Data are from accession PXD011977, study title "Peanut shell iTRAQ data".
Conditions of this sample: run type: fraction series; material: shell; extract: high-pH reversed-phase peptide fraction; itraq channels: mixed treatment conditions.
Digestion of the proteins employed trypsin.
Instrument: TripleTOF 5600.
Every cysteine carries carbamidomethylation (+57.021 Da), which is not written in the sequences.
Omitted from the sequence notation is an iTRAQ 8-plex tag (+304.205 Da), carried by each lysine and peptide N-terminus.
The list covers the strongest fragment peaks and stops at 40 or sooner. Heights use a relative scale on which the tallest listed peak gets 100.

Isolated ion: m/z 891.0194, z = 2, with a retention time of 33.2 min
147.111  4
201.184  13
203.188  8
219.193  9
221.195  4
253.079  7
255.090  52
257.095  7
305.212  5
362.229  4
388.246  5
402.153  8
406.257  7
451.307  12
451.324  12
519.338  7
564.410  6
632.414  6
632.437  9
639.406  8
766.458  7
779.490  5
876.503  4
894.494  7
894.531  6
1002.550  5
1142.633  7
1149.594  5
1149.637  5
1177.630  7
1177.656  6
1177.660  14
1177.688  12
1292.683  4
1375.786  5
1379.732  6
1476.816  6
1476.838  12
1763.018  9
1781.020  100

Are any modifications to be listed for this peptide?
Negative.

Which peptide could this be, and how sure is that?
TLIFTFDSTK (prob. 0.99)

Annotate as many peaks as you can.
1781.020: p+, 451.324: y1+, 632.437: b3+, 639.406: y3+, 406.257: b1+, 1142.633: b7+, 519.338: b2+, 1149.594: y7+, 1375.786: y9+, 305.212: whole tag, 1002.550: y6+, 779.490: b4+

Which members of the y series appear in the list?
y1, y3, y6, y7 and y9.